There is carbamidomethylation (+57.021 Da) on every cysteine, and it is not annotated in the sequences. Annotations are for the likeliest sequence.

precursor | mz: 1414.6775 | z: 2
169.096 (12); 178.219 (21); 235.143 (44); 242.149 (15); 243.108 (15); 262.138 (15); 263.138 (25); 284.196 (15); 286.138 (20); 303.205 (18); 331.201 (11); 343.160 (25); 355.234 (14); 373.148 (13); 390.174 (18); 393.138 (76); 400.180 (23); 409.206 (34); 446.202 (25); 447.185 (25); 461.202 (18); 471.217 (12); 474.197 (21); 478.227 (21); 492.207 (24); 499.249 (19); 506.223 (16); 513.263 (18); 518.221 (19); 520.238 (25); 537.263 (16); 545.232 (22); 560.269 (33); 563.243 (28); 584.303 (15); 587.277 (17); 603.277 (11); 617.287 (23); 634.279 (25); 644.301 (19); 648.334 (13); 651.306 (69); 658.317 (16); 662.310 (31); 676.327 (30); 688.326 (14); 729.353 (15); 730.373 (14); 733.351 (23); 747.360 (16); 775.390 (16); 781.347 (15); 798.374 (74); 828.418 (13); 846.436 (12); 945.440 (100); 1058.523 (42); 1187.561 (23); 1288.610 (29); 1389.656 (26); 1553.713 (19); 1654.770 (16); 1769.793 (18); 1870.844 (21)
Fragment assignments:
y2+	262.138
y3+	409.206
y4+	537.263
y5+	651.306
y6+	798.374
y7+	945.440
y8+	1058.523
y9+	1187.561
y10+	1288.610
y11+	1389.656
b2+	263.138
b5+	492.207
b7+	662.310
b8+	775.390
b9+	846.436
y4-NH3+	520.238
y5-NH3+	634.279
y6-NH3+	781.347
b5-H2O+	474.197
b6-H2O+	587.277
b7-H2O+	644.301
b9-H2O+	828.418
a2+	235.143
internal GIA	242.149
internal NQ	243.108
internal LGI	284.196
internal GDL	286.138
internal GGDL	343.160
internal LGIA	355.234
internal FNQ	390.174
internal YGGD	393.138
Potential peptides:
* VYGGDLGIALTDTYTTEIFFNQFDK, probability 0.99
Mods: none | Mass error: -6.6 ppm | Share of listed intensity explained: 60% | Cleavages seen: 15 of 24 | Precursor neutral mass: 2827.340 Da

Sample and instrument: The sample analysed here came from Flavobacterium johnsoniae UW101. The sample: strain: UW101; material: soluble fraction; extract: SDS-PAGE gel bands, trypsin digest. Proteolytic enzyme: trypsin. Spectra were acquired on Orbitrap Fusion Lumos.